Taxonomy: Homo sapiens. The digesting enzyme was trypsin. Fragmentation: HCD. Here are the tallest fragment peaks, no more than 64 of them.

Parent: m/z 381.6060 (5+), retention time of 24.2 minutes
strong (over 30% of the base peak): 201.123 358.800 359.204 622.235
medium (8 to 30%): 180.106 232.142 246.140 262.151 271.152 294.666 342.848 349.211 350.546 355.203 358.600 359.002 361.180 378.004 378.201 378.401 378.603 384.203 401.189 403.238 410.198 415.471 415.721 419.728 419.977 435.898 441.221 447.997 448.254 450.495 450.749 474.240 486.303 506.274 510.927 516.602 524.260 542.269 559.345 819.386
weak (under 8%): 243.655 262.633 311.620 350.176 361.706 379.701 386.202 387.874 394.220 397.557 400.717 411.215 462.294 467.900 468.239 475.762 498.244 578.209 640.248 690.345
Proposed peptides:
1. DIKKEEITKEEEREK (prob. 0.90)
PTMs: none
Intensity explained: 28%
Bond coverage: 7 of 14
Source protein: RNA-binding protein 26 (RBM26, Q5T8P6)
Organism: Homo sapiens
Stretches of unproven order: I2-K3, K4-E6, E11-K15
Explained peaks: 690.345 = y5 | 819.386 = y6 | 410.198 = y6^2 | 474.240 = y7^2 | 350.176 = y8^3 | 387.874 = y9^3 | 516.602 = y12^3 | 358.600 = y14^5 | 401.189 = y6-18^2 | 201.123 = a2 | 378.004 = precursor-18^5 | 378.201 = precursor-17^5 | 358.800 = y14^5 iso1 | 359.002 = y14^5 iso2 | 378.401 = precursor-17^5 iso1 | 378.603 = precursor-17^5 iso2